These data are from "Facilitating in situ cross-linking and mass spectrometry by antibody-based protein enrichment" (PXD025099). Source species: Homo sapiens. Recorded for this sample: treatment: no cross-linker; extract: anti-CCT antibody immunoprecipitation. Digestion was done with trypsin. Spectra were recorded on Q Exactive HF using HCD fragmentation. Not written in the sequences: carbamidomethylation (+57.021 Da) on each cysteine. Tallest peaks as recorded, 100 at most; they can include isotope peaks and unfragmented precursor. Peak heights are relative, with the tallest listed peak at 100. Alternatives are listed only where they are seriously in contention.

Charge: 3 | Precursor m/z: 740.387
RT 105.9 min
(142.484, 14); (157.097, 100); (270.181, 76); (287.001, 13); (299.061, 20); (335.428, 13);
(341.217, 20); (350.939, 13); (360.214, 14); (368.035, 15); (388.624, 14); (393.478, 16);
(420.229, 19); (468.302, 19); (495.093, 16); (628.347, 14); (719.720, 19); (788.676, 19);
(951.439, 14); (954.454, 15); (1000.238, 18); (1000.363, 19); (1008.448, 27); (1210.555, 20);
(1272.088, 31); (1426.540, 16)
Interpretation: (carb)-ILATGANVILTTGGIDDMCLK (40%)
Measured neutral mass: 2218.139 Da
Peak identities: y3+ +CLK at 420.229; y8+ at 951.439; y9+ +G at 1008.448; y11+ +TT at 1210.555; b1+ +(carb)-I at 157.097; b2+ +L at 270.181; b3+ +A at 341.217